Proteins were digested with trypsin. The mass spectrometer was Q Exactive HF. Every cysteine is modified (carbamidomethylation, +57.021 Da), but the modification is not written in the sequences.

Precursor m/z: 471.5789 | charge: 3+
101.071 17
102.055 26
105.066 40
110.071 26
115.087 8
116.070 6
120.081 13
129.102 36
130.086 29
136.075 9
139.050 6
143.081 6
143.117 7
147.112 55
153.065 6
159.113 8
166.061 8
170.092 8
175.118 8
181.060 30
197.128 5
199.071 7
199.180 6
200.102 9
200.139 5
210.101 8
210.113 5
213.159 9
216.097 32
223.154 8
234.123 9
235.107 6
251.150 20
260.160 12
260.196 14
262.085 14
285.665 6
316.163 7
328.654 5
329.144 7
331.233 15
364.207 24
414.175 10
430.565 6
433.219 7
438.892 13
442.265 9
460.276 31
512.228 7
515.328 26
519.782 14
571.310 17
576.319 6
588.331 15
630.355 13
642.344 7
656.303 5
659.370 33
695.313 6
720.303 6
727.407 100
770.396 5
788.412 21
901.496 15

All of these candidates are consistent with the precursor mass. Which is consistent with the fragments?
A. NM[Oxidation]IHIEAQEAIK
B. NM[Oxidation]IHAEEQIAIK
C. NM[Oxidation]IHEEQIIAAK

A

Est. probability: 0.99
Interpreted peaks: 101.07 immonium Q; 102.06 immonium E; 110.07 immonium H; 129.10 y(1)-H2O+; 130.09 y(1)-NH3+; 147.11 y(1)+; 260.20 y(2)+; 262.09 b(2)+; 285.67 y(5)-H2O++; 329.14 internal EAQ; 331.23 y(3)+; 442.27 y(4)-H2O+; 460.28 y(4)+; 512.23 b(4)+; 519.78 y(9)++; 571.31 y(5)-NH3+; 576.32 y(10)++; 588.33 y(5)+; 642.34 y(6)-NH3+; 659.37 y(6)+; 770.40 y(7)-H2O+; 788.41 y(7)+; 901.50 y(8)+